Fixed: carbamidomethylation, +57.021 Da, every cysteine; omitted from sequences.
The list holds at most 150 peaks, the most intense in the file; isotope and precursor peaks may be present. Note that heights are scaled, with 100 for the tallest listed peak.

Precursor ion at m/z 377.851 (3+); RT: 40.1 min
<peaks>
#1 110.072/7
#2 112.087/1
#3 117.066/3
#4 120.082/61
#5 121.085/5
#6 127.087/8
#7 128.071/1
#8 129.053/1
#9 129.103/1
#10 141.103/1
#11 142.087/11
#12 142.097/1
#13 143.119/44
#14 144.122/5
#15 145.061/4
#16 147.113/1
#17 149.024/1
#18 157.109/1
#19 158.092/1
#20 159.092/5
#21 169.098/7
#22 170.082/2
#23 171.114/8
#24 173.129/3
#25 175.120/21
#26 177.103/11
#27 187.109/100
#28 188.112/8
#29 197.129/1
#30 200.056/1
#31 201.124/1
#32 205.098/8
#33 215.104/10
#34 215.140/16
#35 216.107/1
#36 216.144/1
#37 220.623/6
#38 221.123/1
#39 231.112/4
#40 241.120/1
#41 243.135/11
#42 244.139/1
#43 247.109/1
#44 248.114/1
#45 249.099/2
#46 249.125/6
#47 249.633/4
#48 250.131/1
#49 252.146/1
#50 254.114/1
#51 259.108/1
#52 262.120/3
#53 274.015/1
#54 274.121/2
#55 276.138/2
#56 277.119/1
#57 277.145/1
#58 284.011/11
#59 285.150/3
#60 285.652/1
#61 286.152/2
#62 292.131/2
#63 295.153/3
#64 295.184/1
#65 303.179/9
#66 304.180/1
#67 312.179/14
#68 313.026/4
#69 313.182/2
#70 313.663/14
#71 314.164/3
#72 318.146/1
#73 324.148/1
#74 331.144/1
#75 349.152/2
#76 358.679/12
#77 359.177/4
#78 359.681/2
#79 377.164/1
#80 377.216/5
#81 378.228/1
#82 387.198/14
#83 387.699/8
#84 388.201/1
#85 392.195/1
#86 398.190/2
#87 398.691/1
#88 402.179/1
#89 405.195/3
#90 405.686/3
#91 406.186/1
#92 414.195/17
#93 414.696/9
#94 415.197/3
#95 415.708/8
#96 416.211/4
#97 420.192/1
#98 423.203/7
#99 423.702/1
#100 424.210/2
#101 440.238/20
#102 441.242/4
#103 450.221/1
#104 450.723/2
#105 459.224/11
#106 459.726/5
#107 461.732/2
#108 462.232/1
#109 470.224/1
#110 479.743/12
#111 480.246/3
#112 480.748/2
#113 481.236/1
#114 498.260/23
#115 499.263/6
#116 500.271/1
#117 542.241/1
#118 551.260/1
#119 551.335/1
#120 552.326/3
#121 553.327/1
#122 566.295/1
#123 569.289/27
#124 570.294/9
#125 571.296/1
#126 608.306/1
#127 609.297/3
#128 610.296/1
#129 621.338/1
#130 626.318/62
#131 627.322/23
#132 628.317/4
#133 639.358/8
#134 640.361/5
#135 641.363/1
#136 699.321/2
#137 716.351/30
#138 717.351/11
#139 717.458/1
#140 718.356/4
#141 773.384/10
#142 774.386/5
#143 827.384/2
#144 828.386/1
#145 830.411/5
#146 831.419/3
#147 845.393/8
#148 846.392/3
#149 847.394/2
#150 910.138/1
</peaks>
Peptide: DVSGFGAWHR
Estimated confidence: 0.99
Mods: none
Monoisotopic mass: 1130.5257 Da
Explained intensity: 54%
Protein match: Anillin (ANLN, Q9NQW6)
Protein positions: 995-1004
Taxon: Homo sapiens
Measured neutral mass: 1130.531 Da
Labelled peaks:
a2 187.109
y5 626.318
immonium F 120.082
y5 isotope 627.322
y3 498.260
y1 175.120
y2 312.179
y6++ 387.198
y5++ 313.663
y8++ 459.224
GF-CO internal 177.103
b2 215.104
y6 773.384
GF internal 205.098
y6++ isotope 387.699
y7++ 415.708
a2 isotope 188.112
immonium H 110.072
y3 isotope 499.263
y6 isotope 774.386
y8++ isotope 459.726
immonium W 159.092
y7 830.411
immonium F isotope 121.085
y3++ 249.633
y7++ isotope 416.211
SG internal 145.061
y3-H2O 480.246
SG-CO internal 117.066
y4++ 285.150
y5-NH3 609.297
y2-NH3 295.153
y5++ isotope 314.164
y7 isotope 831.419
GFG internal 262.120
SGF-H2O internal 274.121
SGF internal 292.131
FGA internal 276.138
SGFG internal 349.152
y2 isotope 313.182
y8-H2O++ 450.221
y3-NH3++ 241.120
y4++ isotope 285.652
y3-NH3 481.236
immonium R-NH3 112.087
b2 isotope 216.107
y6++ 2nd isotope 388.201
y3 2nd isotope 500.271
WH internal 324.148
y1-NH3 158.092
y5-NH3 isotope 610.296
y1-H2O 157.109

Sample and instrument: Taxon: Homo sapiens. Precursors were fragmented using HCD.